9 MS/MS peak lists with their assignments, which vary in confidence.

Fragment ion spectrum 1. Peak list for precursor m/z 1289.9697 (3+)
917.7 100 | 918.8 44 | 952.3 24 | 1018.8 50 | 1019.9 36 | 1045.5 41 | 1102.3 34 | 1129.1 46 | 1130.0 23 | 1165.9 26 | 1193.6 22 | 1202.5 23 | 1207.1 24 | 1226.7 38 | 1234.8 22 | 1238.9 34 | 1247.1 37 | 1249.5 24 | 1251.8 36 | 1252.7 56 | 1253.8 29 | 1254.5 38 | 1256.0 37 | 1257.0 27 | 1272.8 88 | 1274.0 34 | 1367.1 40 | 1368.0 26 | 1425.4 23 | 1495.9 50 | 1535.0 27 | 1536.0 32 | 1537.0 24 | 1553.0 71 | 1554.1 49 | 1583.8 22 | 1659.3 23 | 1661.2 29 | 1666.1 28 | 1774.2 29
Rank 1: APSSFIVNNEN[+0.9840]VSTSIIEWILGENSM[+15.9949]TPSTVESVAK
Estimated confidence: very low, 30%
Close rivals: APSSFIVNN[+0.9840]ENVSTSIIEWILGENSM[+15.9949]TPSTVESVAK (very low, 25%); APSSFIVN[+0.9840]NENVSTSIIEWILGENSM[+15.9949]TPSTVESVAK (very low, 25%)
Matched peaks (best match): 917.7 y9 | 918.8 y9 13C | 1018.8 y10 | 1019.9 y10 13C | 1102.3 b20^2 | 1165.9 y11 | 1234.8 y12-H2O | 1251.8 b23^2 | 1252.7 y12 | 1253.8 y12 13C | 1367.1 y13 | 1368.0 y13 13C | 1495.9 y14 | 1535.0 y15-H2O | 1536.0 y15-NH3 | 1537.0 y15-NH3 13C | 1553.0 y15 | 1554.1 y15 13C | 1583.8 y29^2 | 1666.1 y16

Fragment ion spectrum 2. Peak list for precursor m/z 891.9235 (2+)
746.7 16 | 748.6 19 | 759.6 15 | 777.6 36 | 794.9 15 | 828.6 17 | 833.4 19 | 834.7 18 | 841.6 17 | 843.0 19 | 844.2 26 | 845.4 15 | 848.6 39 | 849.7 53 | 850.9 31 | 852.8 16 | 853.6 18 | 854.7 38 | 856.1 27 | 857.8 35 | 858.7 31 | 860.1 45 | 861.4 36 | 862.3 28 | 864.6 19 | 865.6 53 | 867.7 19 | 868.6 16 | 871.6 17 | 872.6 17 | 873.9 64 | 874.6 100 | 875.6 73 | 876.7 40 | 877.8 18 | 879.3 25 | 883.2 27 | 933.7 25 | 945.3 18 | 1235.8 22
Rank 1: unidentified

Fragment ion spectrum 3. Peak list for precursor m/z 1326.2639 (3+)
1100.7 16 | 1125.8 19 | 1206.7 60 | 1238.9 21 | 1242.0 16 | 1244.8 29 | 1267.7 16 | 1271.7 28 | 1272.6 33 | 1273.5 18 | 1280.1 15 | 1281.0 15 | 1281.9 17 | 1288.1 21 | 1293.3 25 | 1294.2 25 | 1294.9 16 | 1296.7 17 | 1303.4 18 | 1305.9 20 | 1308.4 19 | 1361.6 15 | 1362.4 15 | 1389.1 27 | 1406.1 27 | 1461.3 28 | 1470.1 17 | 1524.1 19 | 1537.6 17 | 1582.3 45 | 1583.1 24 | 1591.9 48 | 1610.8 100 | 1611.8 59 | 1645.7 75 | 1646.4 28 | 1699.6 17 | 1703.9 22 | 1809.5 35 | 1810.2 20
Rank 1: MNNPNWGPQQ[+0.9840]SNDQDFPHEAFLELGSYYISWYK
Estimated confidence: low, 40%
Close rivals: MNNPNWGPQ[+0.9840]QSNDQDFPHEAFLELGSYYISWYK (very low, 25%); MNNPNWGPQQSN[+0.9840]DQDFPHEAFLELGSYYISWYK (very low, 5%); MNNPNWGPQQSNDQ[+0.9840]DFPHEAFLELGSYYISWYK (very low, 5%)
Matched peaks (best match): 1125.8 y18^2 | 1206.7 y30^3 | 1244.8 y31^3 | 1361.6 y22^2 | 1406.1 b24^2 | 1582.3 y26^2 | 1610.8 y27^2 | 1703.9 y28^2 | 1809.5 y30^2

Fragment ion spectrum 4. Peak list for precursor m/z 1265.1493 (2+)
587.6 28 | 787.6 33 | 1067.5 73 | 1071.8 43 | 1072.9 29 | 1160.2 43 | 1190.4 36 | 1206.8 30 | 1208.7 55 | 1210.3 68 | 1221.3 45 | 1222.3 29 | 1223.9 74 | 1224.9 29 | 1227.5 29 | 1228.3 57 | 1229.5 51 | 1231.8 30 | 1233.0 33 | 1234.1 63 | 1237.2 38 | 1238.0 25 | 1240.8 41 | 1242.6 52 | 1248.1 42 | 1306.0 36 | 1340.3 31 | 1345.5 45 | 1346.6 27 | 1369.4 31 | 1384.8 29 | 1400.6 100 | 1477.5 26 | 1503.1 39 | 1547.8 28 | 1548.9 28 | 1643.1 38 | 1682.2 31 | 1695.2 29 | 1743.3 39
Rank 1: LPGQPQVN[+0.9840]FNQYAGQVTVNPTAGK
Estimated confidence: very low, 30%
Close rivals: LPGQPQVNFNQYAGQVTVNPTAGK picked at isotope +1 (very low, 25%); LPGQPQ[+0.9840]VNFNQYAGQVTVNPTAGK (very low, 5%)
Matched peaks (best match): 587.6 y6 | 787.6 y8 | 1071.8 y11 | 1072.9 y11 13C | 1160.2 y22^2 | 1206.8 b11-H2O | 1208.7 y23^2 | 1306.0 y13 | 1547.8 y15 | 1548.9 y15 13C | 1695.2 y16 | 1743.3 b16

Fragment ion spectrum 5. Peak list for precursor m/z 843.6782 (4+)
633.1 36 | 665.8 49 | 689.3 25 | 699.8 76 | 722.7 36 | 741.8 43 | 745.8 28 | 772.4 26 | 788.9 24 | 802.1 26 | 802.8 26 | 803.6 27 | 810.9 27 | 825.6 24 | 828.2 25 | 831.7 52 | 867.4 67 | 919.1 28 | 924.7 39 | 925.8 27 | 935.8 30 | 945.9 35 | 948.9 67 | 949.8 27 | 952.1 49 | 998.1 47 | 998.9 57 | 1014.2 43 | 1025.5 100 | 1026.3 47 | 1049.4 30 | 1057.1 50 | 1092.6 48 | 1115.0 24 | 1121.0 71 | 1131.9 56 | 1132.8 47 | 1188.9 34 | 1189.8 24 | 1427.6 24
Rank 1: HYADLSAKPFFGGLVEYVTSGPVVAM[+15.9949]VWEGK picked at isotope +1
Estimated confidence: low, 45%
Matched peaks: 633.1 b17^3 | 689.3 y13^2 | 699.8 b19^3 | 802.8 b15^2 | 867.4 b16^2 | 935.8 y8 | 948.9 b17^2 | 998.1 b18^2 | 1121.0 b21^2 | 1131.9 y10 | 1132.8 y10 13C | 1188.9 y11 | 1189.8 y11 13C

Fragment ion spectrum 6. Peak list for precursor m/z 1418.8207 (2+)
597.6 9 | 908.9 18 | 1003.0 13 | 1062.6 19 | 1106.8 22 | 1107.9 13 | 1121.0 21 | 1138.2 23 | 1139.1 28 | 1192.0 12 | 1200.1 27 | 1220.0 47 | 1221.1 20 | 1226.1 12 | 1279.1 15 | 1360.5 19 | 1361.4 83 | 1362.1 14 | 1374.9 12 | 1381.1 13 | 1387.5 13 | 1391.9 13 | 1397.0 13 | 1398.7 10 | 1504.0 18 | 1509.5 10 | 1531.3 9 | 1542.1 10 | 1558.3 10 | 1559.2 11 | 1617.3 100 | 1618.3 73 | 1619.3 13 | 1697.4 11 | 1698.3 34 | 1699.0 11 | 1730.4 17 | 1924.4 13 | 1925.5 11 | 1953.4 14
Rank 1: TVVEVLAAEGHLPQLSAPDVVIPVLLR picked at isotope +1
Estimated confidence: high, 90%
Matched peaks: 597.6 y5 | 908.9 y8 | 1106.8 b11 | 1107.9 b11 13C | 1121.0 y10 | 1192.0 y11 | 1220.0 b12 | 1221.1 b12 13C | 1279.1 y12 | 1617.3 y15 | 1618.3 y15 13C | 1698.3 b17-H2O | 1730.4 y16 | 1924.4 y18 | 1925.5 y18 13C

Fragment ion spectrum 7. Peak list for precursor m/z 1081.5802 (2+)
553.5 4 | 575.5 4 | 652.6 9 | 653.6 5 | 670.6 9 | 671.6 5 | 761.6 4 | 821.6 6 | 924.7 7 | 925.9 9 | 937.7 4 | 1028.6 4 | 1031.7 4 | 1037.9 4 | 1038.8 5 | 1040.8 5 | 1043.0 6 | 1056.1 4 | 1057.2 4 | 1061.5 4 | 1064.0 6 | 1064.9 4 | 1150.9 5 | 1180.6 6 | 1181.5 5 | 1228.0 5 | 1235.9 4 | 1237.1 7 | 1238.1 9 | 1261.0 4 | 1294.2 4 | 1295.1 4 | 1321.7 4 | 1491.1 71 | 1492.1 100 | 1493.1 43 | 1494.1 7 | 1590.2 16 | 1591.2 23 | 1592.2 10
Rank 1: LGWTIVPDQLLYADGFPVR picked at isotope +2
Estimated confidence: moderate, 75%
Matched peaks: 553.5 b5-H2O | 575.5 y5 | 652.6 b6-H2O | 653.6 b6-H2O 13C | 670.6 b6 | 761.6 y7 | 924.7 y8 | 1037.9 y9 | 1150.9 y10 | 1237.1 b11 | 1261.0 y11-H2O | 1491.1 y13 | 1590.2 y14

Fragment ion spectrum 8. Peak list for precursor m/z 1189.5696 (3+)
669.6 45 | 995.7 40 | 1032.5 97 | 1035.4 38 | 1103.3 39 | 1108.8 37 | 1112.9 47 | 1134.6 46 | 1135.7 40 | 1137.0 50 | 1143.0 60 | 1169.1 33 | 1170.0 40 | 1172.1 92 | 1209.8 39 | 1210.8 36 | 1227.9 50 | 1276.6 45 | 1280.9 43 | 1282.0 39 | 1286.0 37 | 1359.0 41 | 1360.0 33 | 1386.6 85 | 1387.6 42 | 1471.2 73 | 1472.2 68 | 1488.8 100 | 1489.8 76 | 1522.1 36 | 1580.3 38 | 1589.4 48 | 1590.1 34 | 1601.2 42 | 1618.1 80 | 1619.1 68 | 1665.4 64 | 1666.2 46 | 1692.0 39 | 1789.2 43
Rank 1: VHEEEGITEDMLLGDVLYYGDSSSAITQLHSR picked at isotope +2
Estimated confidence: low, 55%
Matched peaks: 1035.4 y19^2 | 1386.6 y25^2 | 1471.2 y27^2

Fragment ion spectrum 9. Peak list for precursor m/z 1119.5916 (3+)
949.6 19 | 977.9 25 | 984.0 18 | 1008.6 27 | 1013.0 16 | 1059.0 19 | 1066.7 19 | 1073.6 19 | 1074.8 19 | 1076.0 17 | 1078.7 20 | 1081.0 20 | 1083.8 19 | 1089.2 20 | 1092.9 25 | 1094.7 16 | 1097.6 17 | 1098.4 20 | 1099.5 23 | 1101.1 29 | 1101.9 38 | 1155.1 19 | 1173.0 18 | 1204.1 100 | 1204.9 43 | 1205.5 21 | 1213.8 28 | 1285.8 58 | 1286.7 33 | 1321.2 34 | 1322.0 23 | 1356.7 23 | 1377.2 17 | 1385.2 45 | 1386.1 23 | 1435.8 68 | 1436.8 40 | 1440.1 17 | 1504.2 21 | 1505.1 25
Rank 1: DGSLITGAAYPGHPEFIGLLLDSLGATIEN[+0.9840]GKK picked at isotope +1
Estimated confidence: low, 45%
Matched peaks: 1059.0 y20^2 | 1204.1 y23^2 | 1285.8 y24^2 | 1321.2 y25^2 | 1356.7 y26^2 | 1385.2 y27^2 | 1435.8 y28^2

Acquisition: Sample organism: Selaginella moellendorffii. Digestion enzyme: trypsin. Spectrometer: Orbitrap Fusion Lumos. The fragment scans are low resolution (about ±0.5 m/z).